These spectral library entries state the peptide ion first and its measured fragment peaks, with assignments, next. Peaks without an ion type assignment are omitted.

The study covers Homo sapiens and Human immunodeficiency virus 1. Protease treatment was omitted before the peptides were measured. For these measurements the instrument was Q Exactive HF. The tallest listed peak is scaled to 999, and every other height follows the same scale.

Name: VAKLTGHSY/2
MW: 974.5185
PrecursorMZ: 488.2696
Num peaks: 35
72.081 999 Imm-V
84.081 823 Imm-K-NH3
86.097 105 Imm-L/I
110.071 286 Imm-H
136.076 109 Imm-Y
143.118 223 a2
171.113 209 b2
182.082 130 y1
195.088 59 internal-GH
200.139 235 internal-AK
225.098 37 internal-HS
269.113 225 y2
296.136 78 internal-TGH
299.208 55 b3
383.168 47 internal-TGHS
388.162 44 y3-H2O
394.282 48 b4-H2O
406.173 65 y3
409.220 63 internal-LTGH
412.292 120 b4
445.183 35 y4-H2O
463.194 72 y4
546.231 77 y5-H2O
564.242 197 y5
659.315 117 y6-H2O
677.326 240 y6
679.426 193 a7
707.420 185 b7
776.442 31 b8-H2O
787.411 181 y7-H2O
794.453 117 b8
805.420 431 y7
858.447 89 y8-H2O
876.458 260 y8
975.527 288 parent
Reliability: highly likely

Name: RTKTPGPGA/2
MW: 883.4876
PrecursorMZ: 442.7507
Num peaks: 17
70.065 131 Imm-P
74.060 20 Imm-T
84.081 227 Imm-K-NH3
244.128 87 y3
292.678 16 b5++
301.149 15 y4
360.709 12 b7-H2O++
369.715 14 b7++
386.250 14 b3
398.202 54 y5
433.744 34 parent-H2O++
469.286 21 b4-H2O
487.297 21 b4
641.371 83 b6
777.432 31 b8-H2O
795.444 18 b8
884.491 999 parent
Reliability: almost certain

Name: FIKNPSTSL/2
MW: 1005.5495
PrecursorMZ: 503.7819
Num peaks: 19
70.065 189 Imm-P
74.060 80 Imm-T
84.081 79 Imm-K-NH3
86.096 881 Imm-L/I
87.055 142 Imm-N
120.080 813 Imm-F
132.102 276 y1
171.076 41 internal-ST-H2O
189.087 97 internal-ST
201.123 91 y2-H2O
212.103 33 internal-NP
219.133 450 y2
233.164 999 a2
261.159 167 b2
320.180 42 y3
669.367 95 b6-H2O
746.402 358 y7
770.415 98 b7-H2O
857.447 38 b8-H2O
Reliability: almost certain

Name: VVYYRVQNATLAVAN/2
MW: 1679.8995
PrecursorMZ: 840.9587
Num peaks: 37
133.061 314 y1
136.075 215 Imm-Y
143.118 102 internal-AV-CO
171.113 177 internal-AV
171.149 181 a2
185.128 56 internal-LA
187.071 154 y2-NH3
187.144 30 internal-TL-CO
199.144 177 b2
204.098 383 y2
215.139 55 internal-TL
228.134 31 internal-VQ
242.150 78 internal-AVA
268.166 34 internal-ATL-H2O
284.196 44 internal-LAV
286.176 62 internal-ATL
303.166 85 y3
362.208 38 b3
374.203 67 y4
582.301 33 internal-VYYR
680.871 72 b12-H2O++
681.371 144 b5
780.438 73 b6
908.498 202 b7
1022.540 147 b8
1065.583 49 a9
1093.577 338 b9
1176.614 999 b10-H2O
1194.626 752 b10
1289.699 533 b11-H2O
1307.710 413 b11
1350.754 106 a12
1378.750 925 b12
1449.820 98 a13
1477.814 272 b13
1548.851 36 b14
1680.901 381 parent
Reliability: almost certain

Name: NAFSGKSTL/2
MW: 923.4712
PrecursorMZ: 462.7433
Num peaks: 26
74.060 75 Imm-T
84.081 259 Imm-K-NH3
86.096 626 Imm-L/I
120.081 425 Imm-F
132.102 316 y1
158.092 999 a2
169.061 29 b2-NH3
186.087 522 b2
186.123 139 internal-GK
189.087 26 internal-ST
191.117 71 internal-AF-CO
207.112 33 internal-FS-CO
219.113 27 internal-AF
233.149 25 y2
235.107 32 internal-FS
273.155 82 internal-SGK
315.144 46 b3-H2O
316.129 71 b3-NH3
333.155 232 b3
360.187 50 internal-SGKS
420.223 46 internal-FSGK
448.275 23 y4
505.297 129 y5
592.329 302 y6
739.396 168 y7
792.421 24 y8-H2O
Reliability: highly likely

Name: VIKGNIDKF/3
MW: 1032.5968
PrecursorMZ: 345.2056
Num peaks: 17
72.080 273 Imm-V
84.081 182 Imm-K-NH3
86.096 999 Imm-L/I
120.081 403 Imm-F
166.086 217 y1
185.165 156 a2
242.186 54 internal-IK
244.129 59 internal-DK
294.180 50 y2
299.207 23 internal-IKG
402.224 20 y7-H2O++
409.207 71 y3
693.355 141 y6
804.421 103 y7-NH3
821.450 341 y7
917.512 20 y8-NH3
934.533 168 y8
Reliability: almost certain